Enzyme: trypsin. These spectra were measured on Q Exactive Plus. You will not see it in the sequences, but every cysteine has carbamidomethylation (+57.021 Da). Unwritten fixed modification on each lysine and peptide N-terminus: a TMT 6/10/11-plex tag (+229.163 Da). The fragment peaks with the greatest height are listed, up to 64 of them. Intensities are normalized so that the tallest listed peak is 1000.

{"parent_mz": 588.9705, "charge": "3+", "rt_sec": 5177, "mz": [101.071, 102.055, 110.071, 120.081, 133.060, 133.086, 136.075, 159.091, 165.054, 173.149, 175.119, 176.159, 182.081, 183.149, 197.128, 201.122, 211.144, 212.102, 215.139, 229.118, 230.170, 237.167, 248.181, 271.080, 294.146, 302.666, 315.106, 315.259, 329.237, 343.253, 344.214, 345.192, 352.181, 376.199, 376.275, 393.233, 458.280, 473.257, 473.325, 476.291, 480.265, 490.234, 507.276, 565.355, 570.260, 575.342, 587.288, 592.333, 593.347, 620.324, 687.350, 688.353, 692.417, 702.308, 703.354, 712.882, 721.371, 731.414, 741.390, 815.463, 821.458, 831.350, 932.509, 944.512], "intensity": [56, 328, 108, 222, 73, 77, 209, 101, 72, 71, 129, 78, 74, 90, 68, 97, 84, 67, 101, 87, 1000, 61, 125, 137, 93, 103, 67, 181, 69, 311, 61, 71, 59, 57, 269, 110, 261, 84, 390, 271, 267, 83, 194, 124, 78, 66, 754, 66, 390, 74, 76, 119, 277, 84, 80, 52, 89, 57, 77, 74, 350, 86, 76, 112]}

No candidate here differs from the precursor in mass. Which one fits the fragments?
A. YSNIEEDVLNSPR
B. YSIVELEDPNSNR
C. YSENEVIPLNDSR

B = YSIVELEDPNSNR. Matched ions (b and y): 3 for A, 11 for B and 3 for C.

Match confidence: very strong, 99%
Labelled peaks:
ion	m/z
cleaved tag	230.170
y_5	587.288
b_3	593.347
b_5	821.458
Imm-E	102.055
b_4	692.417
b_2	480.265
Imm-Y	136.075
y_1	175.119
a_3	565.355
b_1	393.233
y_5^2	294.146
y_7	831.350
y_6	702.308
y_4	490.234
y_5-NH3	570.260
b_3-H2O	575.342